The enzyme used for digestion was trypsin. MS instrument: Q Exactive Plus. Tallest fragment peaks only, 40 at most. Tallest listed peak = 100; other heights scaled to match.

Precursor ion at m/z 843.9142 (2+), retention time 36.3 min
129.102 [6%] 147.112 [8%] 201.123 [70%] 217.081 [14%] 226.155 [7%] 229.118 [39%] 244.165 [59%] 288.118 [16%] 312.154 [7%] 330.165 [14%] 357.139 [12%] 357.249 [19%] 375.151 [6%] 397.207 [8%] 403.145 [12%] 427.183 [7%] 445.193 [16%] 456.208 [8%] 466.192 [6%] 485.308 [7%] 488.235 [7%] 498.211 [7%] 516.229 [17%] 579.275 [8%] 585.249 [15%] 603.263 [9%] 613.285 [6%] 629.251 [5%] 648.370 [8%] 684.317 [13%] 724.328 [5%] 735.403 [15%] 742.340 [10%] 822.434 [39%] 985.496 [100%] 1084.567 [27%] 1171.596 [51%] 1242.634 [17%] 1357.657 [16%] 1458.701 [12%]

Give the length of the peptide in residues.
Residue count: 15.

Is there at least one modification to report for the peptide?
Modifications to report: none.

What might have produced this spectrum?
  DITDASVYSSYQLPK: 99%

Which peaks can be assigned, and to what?
147.11,y1
244.17,y2
357.25,y3
485.31,y4
648.37,y5
735.40,y6
822.43,y7
985.50,y8
1084.57,y9
1171.60,y10
1242.63,y11
1357.66,y12
1458.70,y13
229.12,b2
330.17,b3
445.19,b4
516.23,b5
603.26,b6
129.10,y1-H2O
226.16,y2-H2O
312.15,b3-H2O
427.18,b4-H2O
585.25,b6-H2O
684.32,b7-H2O
201.12,a2
488.24,a5
217.08,internal TD
288.12,internal TDA
375.15,internal TDAS
466.19,internal SSYQ

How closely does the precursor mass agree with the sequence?
Theoretical m/z = 843.9147, thus error = -0.6 ppm.

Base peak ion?
You are looking at y8 at m/z 985.496, which corresponds to the last 8 residues (YSSYQLPK), charge 1+.

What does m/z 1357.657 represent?
Identity of m/z 1357.657: y12 - the last 12 residues (DASVYSSYQLPK), charge 1+.